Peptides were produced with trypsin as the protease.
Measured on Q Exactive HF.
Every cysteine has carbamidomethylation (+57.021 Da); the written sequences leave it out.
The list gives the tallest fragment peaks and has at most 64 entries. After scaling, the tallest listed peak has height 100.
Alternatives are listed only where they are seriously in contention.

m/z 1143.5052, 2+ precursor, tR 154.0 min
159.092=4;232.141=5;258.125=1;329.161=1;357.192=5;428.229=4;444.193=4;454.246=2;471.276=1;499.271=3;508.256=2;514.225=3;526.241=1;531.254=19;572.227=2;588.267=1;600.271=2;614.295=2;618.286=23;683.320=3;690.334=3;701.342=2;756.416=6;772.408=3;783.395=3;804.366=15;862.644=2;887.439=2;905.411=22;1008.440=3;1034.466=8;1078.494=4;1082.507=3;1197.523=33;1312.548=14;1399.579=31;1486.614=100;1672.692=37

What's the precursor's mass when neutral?
The value is 2284.996 Da, the product of (m/z − 1.00728) and 2.

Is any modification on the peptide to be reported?
The answer is no.

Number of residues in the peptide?
The peptide is 21 residues long.

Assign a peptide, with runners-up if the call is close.
GIWAADSVSSDYETWSPSDGR
Chance of being right: 99%
Close rivals: none in contention

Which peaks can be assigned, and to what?
159.092 immonium W
232.141 y2
258.125 int. WA
329.161 y3-H2O
357.192 b3
428.229 b4
444.193 int. WAAD
471.276 a5
499.271 b5
514.225 y5-NH3
531.254 y5
600.271 y6-H2O
614.295 b6
618.286 y6
683.320 b7-H2O
804.366 y7
905.411 y8
1034.466 y9
1197.523 y10
1312.548 y11
1399.579 y12
1486.614 y13

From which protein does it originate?
Sortilin (TGVEG_290160, A0A125YTK3, Toxoplasma gondii), residues 705 to 725 (other genes whose proteins hold it: 1).

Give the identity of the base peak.
The signal at m/z 1486.614 is annotated y13: the last 13 residues (SSDYETWSPSDGR), charge 1+.

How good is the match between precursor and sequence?
That is an error of +3.8 ppm, since the calculated m/z is 1143.5009.

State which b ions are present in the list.
b3, b4, b5 and b6.